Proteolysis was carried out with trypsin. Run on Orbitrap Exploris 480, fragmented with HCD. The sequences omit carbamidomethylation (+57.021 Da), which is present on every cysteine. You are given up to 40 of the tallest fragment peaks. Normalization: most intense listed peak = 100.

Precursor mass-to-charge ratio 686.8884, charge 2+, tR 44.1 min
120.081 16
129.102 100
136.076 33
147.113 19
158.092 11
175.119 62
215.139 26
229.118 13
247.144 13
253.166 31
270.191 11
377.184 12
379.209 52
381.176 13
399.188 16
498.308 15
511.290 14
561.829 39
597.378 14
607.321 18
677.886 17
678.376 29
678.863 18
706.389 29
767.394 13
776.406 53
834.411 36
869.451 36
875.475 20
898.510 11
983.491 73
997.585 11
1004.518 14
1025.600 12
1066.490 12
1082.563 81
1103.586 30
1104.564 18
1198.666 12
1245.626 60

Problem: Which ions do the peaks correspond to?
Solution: {"175.119": "y(1)", "776.406": "y(7)", "875.475": "y(8)", "1004.518": "y(9)", "1103.586": "y(10)", "270.191": "b(2)", "498.308": "b(4)", "597.378": "b(5)", "898.510": "b(8)", "997.585": "b(9)", "1198.666": "b(11)", "158.092": "y(1)-NH3", "253.166": "b(2)-NH3", "677.886": "precursor-H2O++", "678.376": "precursor-NH3++", "120.081": "immonium F"}

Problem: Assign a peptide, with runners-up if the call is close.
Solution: LRVEVPGFVSNR (prob. 0.99)

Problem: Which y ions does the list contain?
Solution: y1, y7, y8, y9 and y10.